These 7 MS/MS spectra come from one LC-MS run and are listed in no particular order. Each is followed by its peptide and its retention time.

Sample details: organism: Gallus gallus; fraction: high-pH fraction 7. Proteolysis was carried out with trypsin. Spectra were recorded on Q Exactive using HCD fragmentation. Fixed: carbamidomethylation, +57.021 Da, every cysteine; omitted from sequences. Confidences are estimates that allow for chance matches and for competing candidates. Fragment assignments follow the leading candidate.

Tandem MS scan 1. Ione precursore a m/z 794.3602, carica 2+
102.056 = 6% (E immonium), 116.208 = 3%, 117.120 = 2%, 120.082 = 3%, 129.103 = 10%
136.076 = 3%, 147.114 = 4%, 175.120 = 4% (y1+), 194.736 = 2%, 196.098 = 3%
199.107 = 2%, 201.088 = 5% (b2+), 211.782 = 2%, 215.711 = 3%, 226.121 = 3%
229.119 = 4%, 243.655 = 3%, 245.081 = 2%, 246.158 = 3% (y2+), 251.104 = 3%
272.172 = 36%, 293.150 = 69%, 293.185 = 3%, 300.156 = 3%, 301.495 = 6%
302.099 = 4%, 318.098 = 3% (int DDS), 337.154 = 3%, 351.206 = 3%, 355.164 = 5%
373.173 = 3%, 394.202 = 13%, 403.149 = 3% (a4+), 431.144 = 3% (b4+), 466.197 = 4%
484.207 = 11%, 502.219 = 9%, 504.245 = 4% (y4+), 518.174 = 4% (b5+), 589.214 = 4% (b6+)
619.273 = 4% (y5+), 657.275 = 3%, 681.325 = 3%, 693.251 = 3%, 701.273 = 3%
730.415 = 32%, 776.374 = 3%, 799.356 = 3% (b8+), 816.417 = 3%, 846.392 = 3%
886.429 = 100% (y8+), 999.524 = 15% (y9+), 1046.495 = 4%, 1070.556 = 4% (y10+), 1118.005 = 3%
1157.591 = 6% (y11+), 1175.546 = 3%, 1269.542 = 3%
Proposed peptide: AEDDSALPAVDEEAR (0.99)
Elution time: 77.8 minutes

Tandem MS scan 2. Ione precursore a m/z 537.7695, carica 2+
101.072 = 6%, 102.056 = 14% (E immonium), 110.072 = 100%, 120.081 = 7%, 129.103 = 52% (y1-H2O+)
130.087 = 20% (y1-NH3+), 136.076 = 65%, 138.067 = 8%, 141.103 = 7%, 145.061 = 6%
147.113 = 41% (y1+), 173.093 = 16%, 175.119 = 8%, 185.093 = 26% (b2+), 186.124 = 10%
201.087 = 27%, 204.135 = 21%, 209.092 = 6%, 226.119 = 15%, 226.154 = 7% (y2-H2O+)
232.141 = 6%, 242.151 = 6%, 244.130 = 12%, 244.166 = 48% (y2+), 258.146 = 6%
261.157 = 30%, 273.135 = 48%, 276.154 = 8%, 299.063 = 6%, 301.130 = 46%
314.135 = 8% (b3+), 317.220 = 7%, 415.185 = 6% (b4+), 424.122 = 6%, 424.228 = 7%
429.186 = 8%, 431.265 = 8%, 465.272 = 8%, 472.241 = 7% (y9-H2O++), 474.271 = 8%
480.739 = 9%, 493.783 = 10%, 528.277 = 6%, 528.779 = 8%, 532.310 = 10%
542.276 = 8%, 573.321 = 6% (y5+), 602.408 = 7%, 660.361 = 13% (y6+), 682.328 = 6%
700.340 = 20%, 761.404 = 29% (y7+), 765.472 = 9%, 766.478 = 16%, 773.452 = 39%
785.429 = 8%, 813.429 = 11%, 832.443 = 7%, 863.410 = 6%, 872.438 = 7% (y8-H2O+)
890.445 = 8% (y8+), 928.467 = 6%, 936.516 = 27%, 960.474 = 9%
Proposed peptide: [+42.0106]-AAETSTEVPK (0.99)
Apparently also in the isolation window: HYGALTGLNK (2+), giving y2+ at 261.157, b2+ at 301.130, b4+ at 429.186, y4+ at 431.265, y5+ at 532.310, b5+ at 542.276, b7+ at 700.340, y8+ at 773.452, b8+ at 813.429, y9+ at 936.516
Elution time: 56.8 minutes

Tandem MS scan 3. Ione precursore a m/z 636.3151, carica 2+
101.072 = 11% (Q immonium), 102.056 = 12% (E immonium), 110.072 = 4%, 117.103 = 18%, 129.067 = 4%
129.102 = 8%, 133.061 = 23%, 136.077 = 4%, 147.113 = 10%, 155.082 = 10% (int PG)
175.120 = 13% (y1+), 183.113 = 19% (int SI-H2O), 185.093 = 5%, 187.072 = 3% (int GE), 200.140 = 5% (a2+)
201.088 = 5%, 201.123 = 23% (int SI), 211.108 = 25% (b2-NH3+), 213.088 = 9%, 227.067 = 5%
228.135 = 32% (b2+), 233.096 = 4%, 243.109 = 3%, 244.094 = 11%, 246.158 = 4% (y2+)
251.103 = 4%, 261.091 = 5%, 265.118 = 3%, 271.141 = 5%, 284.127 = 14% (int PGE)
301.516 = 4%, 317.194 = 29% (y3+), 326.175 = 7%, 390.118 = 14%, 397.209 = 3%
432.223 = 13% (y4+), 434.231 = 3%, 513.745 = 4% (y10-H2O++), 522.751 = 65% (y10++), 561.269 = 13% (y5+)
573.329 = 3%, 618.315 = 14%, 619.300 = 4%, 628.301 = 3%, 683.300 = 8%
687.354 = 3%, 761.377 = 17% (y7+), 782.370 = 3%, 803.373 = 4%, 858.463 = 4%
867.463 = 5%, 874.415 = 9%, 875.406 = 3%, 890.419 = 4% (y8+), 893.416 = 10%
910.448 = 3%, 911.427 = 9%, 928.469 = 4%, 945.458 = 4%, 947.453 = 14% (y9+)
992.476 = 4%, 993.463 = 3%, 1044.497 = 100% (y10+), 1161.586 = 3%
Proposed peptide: VQPGESIEDAAR (0.99)
Elution time: 49.4 minutes

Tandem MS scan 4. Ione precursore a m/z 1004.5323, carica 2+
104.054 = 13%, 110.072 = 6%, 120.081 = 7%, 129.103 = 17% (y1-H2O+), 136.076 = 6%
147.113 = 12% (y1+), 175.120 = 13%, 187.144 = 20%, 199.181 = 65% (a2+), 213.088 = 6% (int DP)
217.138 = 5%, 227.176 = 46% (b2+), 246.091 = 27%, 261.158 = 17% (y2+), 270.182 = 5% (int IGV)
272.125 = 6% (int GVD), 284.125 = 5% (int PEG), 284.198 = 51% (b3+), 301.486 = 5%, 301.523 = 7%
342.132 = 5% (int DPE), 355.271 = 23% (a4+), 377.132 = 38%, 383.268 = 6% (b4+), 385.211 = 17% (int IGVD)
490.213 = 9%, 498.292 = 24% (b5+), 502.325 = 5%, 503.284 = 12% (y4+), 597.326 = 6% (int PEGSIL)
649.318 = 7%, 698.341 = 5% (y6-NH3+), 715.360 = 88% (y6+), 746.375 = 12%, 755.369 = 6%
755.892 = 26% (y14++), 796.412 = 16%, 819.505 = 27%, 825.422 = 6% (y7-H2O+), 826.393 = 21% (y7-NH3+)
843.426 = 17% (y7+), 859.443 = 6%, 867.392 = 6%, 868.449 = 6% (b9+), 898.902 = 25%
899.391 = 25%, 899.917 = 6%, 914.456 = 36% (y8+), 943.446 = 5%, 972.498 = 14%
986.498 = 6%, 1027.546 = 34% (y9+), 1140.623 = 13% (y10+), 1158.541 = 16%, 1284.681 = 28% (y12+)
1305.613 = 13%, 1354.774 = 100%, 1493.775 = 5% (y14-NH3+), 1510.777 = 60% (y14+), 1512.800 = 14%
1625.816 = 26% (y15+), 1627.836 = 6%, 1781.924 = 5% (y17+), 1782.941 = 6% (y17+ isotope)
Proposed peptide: IIGVDPEGSILAQPDELNK (0.99)
Elution time: 148.5 minutes

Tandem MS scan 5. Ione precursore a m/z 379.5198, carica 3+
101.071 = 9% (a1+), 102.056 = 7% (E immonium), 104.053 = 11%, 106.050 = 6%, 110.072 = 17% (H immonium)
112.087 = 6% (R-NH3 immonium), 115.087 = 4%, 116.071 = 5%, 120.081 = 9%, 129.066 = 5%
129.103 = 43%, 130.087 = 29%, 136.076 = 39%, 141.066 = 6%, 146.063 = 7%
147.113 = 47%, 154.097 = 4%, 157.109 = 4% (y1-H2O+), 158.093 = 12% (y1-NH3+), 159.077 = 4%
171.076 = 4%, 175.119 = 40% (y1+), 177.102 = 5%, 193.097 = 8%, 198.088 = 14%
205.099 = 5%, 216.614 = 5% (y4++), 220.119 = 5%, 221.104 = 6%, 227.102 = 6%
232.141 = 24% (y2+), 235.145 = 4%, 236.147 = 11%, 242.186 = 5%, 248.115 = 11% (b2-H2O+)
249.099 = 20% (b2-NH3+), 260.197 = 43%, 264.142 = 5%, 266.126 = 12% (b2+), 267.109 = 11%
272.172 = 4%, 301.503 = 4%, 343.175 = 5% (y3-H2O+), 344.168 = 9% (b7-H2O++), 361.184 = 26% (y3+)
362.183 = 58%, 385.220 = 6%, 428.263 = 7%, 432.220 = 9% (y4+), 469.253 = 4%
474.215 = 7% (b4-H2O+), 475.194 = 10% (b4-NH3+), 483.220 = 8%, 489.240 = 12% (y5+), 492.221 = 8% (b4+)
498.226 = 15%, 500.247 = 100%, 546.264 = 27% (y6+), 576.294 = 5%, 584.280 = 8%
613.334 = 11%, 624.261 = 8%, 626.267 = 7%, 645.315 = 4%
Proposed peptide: QHPEVGGAEGR (0.99)
Elution time: 23.6 minutes

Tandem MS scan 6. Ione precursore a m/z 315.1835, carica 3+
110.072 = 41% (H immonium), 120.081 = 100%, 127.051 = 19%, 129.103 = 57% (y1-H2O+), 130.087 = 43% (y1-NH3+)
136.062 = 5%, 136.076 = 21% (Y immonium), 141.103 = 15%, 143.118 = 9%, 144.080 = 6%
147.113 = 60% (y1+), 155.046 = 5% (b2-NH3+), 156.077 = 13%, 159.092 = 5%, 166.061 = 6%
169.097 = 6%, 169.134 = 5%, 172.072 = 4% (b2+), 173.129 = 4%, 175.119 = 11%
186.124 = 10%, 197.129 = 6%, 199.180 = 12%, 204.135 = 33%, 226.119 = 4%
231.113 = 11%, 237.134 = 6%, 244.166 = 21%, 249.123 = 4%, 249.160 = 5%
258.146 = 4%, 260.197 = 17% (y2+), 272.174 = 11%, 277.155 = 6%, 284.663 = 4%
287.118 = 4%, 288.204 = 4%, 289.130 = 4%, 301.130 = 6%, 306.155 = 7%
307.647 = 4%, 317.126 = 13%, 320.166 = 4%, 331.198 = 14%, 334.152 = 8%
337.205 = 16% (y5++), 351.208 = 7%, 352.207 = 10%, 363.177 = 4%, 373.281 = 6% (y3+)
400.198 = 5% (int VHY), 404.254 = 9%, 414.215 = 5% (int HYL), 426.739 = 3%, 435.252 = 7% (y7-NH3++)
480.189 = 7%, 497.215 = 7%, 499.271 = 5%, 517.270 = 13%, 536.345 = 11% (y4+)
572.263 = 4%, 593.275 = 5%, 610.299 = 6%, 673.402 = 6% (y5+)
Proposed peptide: GNVHYLIK (0.99)
Elution time: 55.8 minutes

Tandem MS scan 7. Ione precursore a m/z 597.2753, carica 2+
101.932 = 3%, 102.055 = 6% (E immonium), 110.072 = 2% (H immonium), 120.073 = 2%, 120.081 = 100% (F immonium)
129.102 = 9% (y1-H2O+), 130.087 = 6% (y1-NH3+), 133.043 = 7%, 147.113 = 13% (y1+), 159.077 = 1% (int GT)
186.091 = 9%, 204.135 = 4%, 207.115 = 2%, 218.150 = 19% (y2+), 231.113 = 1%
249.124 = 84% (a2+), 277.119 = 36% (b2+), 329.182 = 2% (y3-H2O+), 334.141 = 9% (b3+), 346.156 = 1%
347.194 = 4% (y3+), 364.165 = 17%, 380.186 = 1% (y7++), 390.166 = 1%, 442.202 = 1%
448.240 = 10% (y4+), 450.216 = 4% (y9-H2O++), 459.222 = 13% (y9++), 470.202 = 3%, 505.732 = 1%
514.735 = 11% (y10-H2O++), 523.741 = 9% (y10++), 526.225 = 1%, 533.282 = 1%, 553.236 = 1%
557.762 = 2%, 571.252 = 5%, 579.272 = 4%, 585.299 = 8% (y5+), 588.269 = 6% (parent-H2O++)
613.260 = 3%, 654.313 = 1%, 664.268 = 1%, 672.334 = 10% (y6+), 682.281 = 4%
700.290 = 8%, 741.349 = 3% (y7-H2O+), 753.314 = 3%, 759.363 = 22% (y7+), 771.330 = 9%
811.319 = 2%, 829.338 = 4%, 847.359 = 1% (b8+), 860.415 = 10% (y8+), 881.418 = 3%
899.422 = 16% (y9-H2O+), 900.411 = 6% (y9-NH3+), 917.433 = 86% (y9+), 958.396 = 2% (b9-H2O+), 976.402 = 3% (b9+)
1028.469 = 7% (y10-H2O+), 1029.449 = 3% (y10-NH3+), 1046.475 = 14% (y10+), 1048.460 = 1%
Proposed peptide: FEGTSSHTEAK (0.99)
Elution time: 22.8 minutes